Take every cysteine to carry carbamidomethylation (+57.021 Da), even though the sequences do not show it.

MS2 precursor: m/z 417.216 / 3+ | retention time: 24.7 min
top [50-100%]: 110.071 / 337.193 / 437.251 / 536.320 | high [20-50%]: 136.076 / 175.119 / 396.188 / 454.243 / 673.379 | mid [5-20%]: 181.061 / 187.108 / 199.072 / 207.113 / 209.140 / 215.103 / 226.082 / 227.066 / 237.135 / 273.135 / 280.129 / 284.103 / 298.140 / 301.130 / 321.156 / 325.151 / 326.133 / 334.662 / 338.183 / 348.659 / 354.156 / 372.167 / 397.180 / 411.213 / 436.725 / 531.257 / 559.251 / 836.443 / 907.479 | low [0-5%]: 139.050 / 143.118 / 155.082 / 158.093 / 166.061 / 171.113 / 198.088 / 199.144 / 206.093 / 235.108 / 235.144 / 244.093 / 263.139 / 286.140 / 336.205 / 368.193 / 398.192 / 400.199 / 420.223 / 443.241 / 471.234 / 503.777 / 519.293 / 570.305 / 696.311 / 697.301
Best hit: QDVAYHVVYR
Match probability: 99%
Formula: C57H84N16O16; Theoretical neutral mass: 1248.6251 Da; Observed mass: 1248.626 Da; Order not fixed by the main ion series: Q1-D2
Peaks accounted for:
- 110.071: Imm-H
- 136.076: Imm-Y
- 143.118: int. VA-CO
- 158.093: y1-NH3
- 171.113: int. VA
- 175.119: y1
- 187.108: int. DV-CO
- 199.144: int. VV
- 207.113: int. AY-CO
- 209.140: int. HV-CO
- 215.103: int. DV
- 226.082: b2-H2O
- 227.066: b2-NH3
- 235.108: int. AY
- 235.144: int. VY-CO
- 237.135: int. HV
- 244.093: b2
- 263.139: int. VY
- 273.135: int. YH-CO
- 286.140: int. DVA
- 301.130: int. YH
- 321.156: y2-NH3
- 325.151: b3-H2O
- 326.133: b3-NH3
- 336.205: int. HVV
- 337.193: y5²⁺
- 338.183: y2
- 348.659: b6-H2O²⁺
- 372.167: int. AYH
- 396.188: b4-H2O
- 398.192: b7-H2O²⁺
- 400.199: int. YHV
- 411.213: prec-H2O³⁺
- 420.223: y3-NH3
- 437.251: y3
- 454.243: y7²⁺
- 471.234: int. VAYH
- 503.777: y8²⁺
- 519.293: y4-NH3
- 536.320: y4
- 559.251: b5-H2O
- 673.379: y5
- 696.311: b6-H2O
- 697.301: b6-NH3
- 836.443: y6
- 907.479: y7

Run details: Sample conditions: run type: standard. Precursors were fragmented using HCD. Sample: chemically synthesised peptides.